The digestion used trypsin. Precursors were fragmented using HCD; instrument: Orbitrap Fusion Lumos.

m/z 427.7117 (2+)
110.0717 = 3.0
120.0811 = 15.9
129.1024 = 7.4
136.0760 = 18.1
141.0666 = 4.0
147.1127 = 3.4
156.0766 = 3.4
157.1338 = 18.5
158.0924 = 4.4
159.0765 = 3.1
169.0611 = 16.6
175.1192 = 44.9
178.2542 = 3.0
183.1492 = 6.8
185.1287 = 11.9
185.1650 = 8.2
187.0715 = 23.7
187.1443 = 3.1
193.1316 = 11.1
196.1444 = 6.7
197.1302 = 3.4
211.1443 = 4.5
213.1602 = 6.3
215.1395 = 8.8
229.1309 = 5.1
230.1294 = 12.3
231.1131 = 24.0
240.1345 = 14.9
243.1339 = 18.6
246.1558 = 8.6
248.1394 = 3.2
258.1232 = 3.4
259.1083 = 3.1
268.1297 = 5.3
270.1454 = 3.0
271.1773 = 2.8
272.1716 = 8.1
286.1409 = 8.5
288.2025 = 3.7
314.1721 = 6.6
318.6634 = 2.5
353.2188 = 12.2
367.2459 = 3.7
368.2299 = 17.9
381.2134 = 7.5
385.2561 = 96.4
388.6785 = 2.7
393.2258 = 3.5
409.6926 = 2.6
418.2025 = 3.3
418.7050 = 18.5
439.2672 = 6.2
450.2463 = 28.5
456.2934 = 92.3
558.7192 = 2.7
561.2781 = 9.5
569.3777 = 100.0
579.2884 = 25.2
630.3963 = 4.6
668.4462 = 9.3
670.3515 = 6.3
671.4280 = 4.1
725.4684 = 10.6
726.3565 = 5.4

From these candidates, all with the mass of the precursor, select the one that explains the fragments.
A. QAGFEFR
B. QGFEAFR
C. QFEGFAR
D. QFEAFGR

The answer is C. b and y ions matched to peaks: 2 for A, 3 for B, 6 for C and 4 for D.

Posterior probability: 99%
Assigned peaks: 175.1192 -> y1, 246.1558 -> y2, 393.2258 -> y3, 450.2463 -> y4, 579.2884 -> y5, 726.3565 -> y6, 158.0924 -> y1-NH3, 229.1309 -> y2-NH3, 561.2781 -> y5-H2O, 258.1232 -> b2-H2O, 259.1083 -> b2-NH3, 248.1394 -> a2, 418.7050 -> p-H2O 2+, 120.0811 -> immonium F
Looks chimeric with: EGVLAPIR, charge 2, m/z 427.76; its peaks: 187.0715 -> b2, 286.1409 -> b3, 288.2025 -> y2, 385.2561 -> y3, 456.2934 -> y4, 569.3777 -> y5, 668.4462 -> y6, 725.4684 -> y7